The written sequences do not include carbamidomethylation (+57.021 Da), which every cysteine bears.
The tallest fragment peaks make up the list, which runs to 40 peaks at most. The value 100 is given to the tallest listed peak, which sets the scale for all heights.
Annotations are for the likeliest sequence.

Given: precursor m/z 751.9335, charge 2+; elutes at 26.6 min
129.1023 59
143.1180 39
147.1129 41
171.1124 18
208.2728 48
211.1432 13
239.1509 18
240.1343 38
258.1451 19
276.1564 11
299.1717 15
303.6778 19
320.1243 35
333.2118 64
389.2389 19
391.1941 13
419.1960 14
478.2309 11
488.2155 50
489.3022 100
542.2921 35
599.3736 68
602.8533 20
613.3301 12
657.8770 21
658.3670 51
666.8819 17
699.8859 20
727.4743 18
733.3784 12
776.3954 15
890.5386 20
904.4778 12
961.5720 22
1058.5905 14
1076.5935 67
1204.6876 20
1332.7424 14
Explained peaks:
147.11 y1 +K
276.16 y2 +E
389.24 y3 +L
599.37 y5 +PI
727.47 y6 +K
890.54 y7 +Y
961.57 y8 +A
1076.59 y9 +D
1204.69 y10 +K
602.85 y10 2+
1332.74 y11 +Q
666.88 y11 2+
171.11 b2 +AV
299.17 b3 +Q
542.29 b5 +KD
613.33 b6 +A
776.40 b7 +Y
904.48 b8 +K
129.10 y1-H2O
258.15 y2-H2O
1058.59 y9-H2O
657.88 y11-H2O 2+
658.37 y11-NH3 2+
143.12 a2
211.14 internal PI
478.23 internal KDAY
Top hit: AVQKDAYKPILEK
Est. probability: 99%
Also possible: none found
Modified residues: none
Intensity explained: 61%
Precursor neutral mass: 1501.852 Da
Order not shown by the fragments: A1-V2, P9-I10

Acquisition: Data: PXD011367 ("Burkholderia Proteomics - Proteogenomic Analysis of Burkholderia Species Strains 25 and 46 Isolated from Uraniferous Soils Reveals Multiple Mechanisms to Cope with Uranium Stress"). The sample originates from Burkholderia sp. H5.7(2011). The proteins underwent trypsin digestion. Which instrument? Q Exactive.